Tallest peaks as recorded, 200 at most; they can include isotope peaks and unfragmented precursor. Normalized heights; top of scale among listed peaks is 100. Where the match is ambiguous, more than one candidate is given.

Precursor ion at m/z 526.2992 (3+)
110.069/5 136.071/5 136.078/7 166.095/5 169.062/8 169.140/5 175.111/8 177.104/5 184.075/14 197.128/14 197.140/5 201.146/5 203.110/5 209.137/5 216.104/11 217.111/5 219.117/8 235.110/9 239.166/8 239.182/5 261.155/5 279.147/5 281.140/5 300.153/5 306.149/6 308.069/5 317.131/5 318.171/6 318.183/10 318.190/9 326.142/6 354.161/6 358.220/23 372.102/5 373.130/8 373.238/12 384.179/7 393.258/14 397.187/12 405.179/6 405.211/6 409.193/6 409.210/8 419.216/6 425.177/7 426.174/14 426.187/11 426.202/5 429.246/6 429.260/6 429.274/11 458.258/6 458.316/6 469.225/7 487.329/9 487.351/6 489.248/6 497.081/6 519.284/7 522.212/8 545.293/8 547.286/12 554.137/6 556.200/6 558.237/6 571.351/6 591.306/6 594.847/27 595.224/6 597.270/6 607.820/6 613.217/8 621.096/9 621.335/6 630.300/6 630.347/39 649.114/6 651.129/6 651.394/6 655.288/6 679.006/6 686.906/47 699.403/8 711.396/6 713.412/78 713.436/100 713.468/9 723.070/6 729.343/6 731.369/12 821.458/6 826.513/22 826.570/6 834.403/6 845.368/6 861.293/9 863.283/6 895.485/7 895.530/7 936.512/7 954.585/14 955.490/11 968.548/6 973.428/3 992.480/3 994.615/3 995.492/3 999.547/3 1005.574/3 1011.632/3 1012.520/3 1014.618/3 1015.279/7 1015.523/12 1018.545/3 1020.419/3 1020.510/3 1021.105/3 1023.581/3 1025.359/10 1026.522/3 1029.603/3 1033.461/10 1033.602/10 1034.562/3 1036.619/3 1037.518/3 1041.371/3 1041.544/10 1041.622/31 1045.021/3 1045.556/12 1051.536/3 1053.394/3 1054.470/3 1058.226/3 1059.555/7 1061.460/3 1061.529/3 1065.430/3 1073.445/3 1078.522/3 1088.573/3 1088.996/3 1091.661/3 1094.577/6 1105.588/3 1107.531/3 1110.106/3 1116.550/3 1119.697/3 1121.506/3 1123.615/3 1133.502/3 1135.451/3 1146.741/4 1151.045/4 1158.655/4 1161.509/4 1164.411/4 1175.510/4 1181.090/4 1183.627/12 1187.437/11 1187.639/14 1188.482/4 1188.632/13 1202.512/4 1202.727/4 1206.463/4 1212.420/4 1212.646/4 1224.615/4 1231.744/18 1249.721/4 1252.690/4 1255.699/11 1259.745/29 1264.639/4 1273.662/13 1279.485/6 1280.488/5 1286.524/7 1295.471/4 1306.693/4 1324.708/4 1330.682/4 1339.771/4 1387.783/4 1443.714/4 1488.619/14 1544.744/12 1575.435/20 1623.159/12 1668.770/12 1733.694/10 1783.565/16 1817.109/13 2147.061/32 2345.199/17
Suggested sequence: GFIAFSQIPELAKR (0.99)
Modified residues: none | Chemical formula: C74H117N19O19 | Calculated monoisotopic mass: 1575.8773 Da | Mass error: -1.0 ppm | Bonds covered: 8 of 13 | Protein's organism: Homo sapiens | Residues whose order the peaks leave open: G1-F2, P9-E10, L11-R14
Assignments: 713.436 y6+, 686.906 y12++, 630.347 y11++, 1041.622 y9+, 1259.745 y11+, 594.847 y10++, 826.513 y7+, 954.585 y8+, 318.183 b3+, 487.329 y4+, 306.149 int(AFS), 177.104 a2+

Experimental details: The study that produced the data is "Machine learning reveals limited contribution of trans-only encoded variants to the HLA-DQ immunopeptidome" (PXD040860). The biological material was derived from Homo sapiens. Which protease was used? None; the peptides were measured undigested. For these measurements the instrument was TripleTOF 5600.